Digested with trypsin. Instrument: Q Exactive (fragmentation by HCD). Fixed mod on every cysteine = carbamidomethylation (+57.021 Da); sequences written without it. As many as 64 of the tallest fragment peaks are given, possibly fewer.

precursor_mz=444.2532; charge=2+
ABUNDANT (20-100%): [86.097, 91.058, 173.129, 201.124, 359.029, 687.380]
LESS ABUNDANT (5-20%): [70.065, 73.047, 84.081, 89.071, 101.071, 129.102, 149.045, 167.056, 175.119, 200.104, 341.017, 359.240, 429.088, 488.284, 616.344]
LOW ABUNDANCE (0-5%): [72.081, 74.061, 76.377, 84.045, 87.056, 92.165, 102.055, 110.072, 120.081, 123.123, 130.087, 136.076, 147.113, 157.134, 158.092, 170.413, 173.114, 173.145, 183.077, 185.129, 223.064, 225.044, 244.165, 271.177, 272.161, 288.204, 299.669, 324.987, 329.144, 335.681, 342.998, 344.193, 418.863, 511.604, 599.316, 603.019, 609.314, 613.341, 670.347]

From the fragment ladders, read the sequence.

The precursor at m/z 444.2532 with charge 2+ has a neutral mass of 886.492 Da.

From a start of water plus a proton (19.018), the y ions read from the C-terminal end:
y1 175.119: +156.101 = R
y2 288.204: +113.085 = L/I
y3 359.240: +71.036 = A
y4 488.284: +129.044 = E
y5 616.344: +128.060 = Q
y6 687.380: +71.036 = A
The gap from the last y ion to the whole peptide (MH+) is 200.12, which corresponds to a gap, perhaps L/I + S, or T + V

b series, read from the N-terminus, beginning at a proton (1.007):
b2 201.124: +200.117 = a gap, perhaps L/I + S, or T + V
b3 272.161: +71.037 = A

So far the sequence reads <200.117>AQEALR, with masses in place of the unread parts. L = Leu or Ile.

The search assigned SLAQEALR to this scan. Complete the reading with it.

Gap 200.117 -> SL (200.116)
The whole peptide comes to 886.487 Da, against 886.492 measured.

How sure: 0.99
Identified fragments: 84.045 is imm(E-H2O), 86.097 is imm(L/I), 101.071 is imm(Q), 102.055 is imm(E), 157.134 is internal LA-CO, 158.092 is y1-NH3+, 173.129 is a2+, 175.119 is y1+, 185.129 is internal LA, 200.104 is internal AQ, 201.124 is b2+, 244.165 is a3+, 271.177 is y2-NH3+, 272.161 is b3+, 288.204 is y2+, 299.669 is y5-H2O++, 329.144 is internal AQE, 335.681 is y6-NH3++, 344.193 is y6++, 359.240 is y3+, 488.284 is y4+, 599.316 is y5-NH3+, 616.344 is y5+, 670.347 is y6-NH3+, 687.380 is y6+